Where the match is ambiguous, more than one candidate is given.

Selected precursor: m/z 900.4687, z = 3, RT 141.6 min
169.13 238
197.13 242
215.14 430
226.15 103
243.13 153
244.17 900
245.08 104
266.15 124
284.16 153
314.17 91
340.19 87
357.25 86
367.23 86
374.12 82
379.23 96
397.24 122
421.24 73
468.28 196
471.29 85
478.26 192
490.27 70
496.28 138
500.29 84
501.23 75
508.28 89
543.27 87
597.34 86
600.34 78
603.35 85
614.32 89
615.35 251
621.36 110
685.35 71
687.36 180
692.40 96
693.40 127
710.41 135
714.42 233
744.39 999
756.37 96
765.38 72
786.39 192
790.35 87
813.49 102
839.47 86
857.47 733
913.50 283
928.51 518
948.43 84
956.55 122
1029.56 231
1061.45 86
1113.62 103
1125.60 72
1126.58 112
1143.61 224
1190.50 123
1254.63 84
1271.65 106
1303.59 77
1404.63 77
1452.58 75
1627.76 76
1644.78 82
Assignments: 169.13: internal PV-CO, 197.13: internal PV, 215.14: a2, 226.15: y2-H2O, 243.13: b2, 244.17: y2, 245.08: internal DE, 266.15: internal PVS-H2O, 284.16: internal PVS, 314.17: internal VVD, 340.19: b3, 357.25: y3, 374.12: internal DEE, 397.24: internal LPVS, 421.24: b4-H2O, 468.28: internal PVSLA, 471.29: y4, 508.28: b5-H2O, 600.34: y5, 615.35: internal PVSLAF, 621.36: b6-H2O, 687.36: y6, 692.40: b7-H2O, 710.41: b7, 744.39: y7, 756.37: y14-H2O++, 765.38: y14++, 839.47: b8-H2O, 857.47: b8, 928.51: y9, 956.55: b9, 1029.56: y10, 1125.60: y11-H2O, 1126.58: y11-NH3, 1143.61: y11, 1254.63: y12-NH3, 1271.65: y12, 1627.76: y15-NH3, 1644.78: y15
Putative peptide: ELPVSLAFVVDEEQNTALGSENLPK
Match confidence: strong
Chemical formula: C119H191N29O42 | Intensity explained: 74% | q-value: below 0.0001 | Species: Aquifex aeolicus | Precursor neutral mass: 2698.384 Da | Residues the ladder does not order: E1-L2, V4-A7, A17-L18, P24-K25

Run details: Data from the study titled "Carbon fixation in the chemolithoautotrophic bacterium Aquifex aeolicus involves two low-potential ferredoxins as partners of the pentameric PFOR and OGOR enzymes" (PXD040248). This one is from Aquifex aeolicus. Sample conditions: strain: VF5; material: cells; medium: SME mineral medium with thiosulfate under H2/CO2; time: late exponential phase; extract: total protein extract (5% SDS), S-Trap digestion. Digestion of the proteins employed trypsin. The spectra come from Q Exactive, and fragmentation was by HCD.